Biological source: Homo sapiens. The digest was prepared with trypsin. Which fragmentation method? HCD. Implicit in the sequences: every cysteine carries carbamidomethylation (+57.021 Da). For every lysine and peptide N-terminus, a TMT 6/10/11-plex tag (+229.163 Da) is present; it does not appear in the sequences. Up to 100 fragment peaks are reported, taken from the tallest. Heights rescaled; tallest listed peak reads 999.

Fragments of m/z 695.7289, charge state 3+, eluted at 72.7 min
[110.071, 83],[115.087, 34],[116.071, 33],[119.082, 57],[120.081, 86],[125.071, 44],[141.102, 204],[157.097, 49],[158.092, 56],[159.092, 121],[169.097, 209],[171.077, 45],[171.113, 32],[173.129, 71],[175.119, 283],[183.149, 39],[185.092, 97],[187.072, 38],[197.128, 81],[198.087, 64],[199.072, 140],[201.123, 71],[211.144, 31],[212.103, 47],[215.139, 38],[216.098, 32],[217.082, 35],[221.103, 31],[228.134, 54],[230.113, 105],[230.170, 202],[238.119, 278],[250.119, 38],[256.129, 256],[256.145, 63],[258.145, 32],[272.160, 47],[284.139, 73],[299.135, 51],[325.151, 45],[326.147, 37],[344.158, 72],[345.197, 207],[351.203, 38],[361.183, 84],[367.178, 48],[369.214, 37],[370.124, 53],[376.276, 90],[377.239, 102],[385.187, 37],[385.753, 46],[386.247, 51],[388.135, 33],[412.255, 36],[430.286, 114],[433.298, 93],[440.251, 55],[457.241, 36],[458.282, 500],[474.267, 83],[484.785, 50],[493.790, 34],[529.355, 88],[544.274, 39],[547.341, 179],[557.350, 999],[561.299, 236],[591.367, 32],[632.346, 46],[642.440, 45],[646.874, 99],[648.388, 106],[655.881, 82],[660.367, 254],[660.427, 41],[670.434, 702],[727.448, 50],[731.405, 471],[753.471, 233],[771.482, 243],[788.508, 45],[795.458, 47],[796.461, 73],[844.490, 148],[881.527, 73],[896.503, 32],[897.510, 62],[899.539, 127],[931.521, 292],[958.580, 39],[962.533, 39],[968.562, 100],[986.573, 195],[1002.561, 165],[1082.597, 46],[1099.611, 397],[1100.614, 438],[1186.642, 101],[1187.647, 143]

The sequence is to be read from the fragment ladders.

A precursor at m/z 695.7289 with charge 3+ means a neutral mass of 2084.165 Da.

Start at 19.018 (water plus a proton) and follow the y series from the C-terminus:
y1 175.119: +156.101 = R
y 361.183: +186.064 = maybe W, or A + D, or E + G; order not shown
y 474.267: +113.084 = L/I
y 561.299: +87.032 = S
y 660.367: +99.068 = V
y 731.405: +71.038 = A
y 844.490: +113.085 = L/I
y 931.521: +87.031 = S
y 1002.561: +71.040 = A
y 1099.611: +97.050 = P
y 1186.642: +87.031 = S
From the last y ion to the whole peptide (MH+): 898.53 = residues left unassigned

The b ladder begins at 1.007 (a proton) and is read from the N-terminus:
b1 345.197: +344.190 = D with the terminal +229.16
b2 458.282: +113.085 = L/I
b3 557.350: +99.068 = V
b4 670.434: +113.084 = L/I
b5 771.482: +101.048 = T
b6 899.539: +128.057 = Q
b7 986.573: +87.034 = S

Combined: DLVLTQSPASLAVSL(186.064 Da)R. These steps give only the mass of each gap. Read L as L or I.

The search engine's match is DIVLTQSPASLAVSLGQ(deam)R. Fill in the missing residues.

186.064 Da is GQ(deam), whose residues add up to 186.064.
The whole peptide comes to 2084.168 Da, against 2084.165 measured.

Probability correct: 0.98
Labelled peaks: b3 = 557.35, b4 = 670.43, b2 = 458.28, y7 = 731.41, y11 M+1 = 1100.61, y11 = 1099.61, y9 = 931.52, y1 = 175.12, int(SPA-H2O) = 238.12, int(SPA) = 256.13, y6 = 660.37, b5 = 771.48, y5 = 561.30, b5-H2O = 753.47, int(PA) = 169.10, b1 = 345.20, int(PA-CO) = 141.10, cleaved tag = 230.17, b7 = 986.57, y10 = 1002.56, y8 = 844.49, y12 M+1 = 1187.65, b6 = 899.54, a2 = 430.29, int(TQ) = 230.11, y12 = 1186.64, b7-H2O = 968.56, int(SP) = 185.09, a3 = 529.36, y3 = 361.18, y4 = 474.27, int(LT-H2O) = 197.13, b6-H2O = 881.53, y3-NH3 = 344.16, int(SL-CO) = 173.13, int(SL) = 201.12, int(QS-H2O) = 198.09, y1-NH3 = 158.09, int(PASLA) = 440.25, int(SP-CO) = 157.10, int(TQ-H2O) = 212.10, int(ASL) = 272.16, a4 = 642.44, a7 = 958.58, y5-NH3 = 544.27, int(LT) = 215.14, int(GQ(deam)) = 187.07, int(PASL) = 369.21, y4-NH3 = 457.24, int(QS) = 216.10, int(AVS) = 258.15, int(AV) = 171.11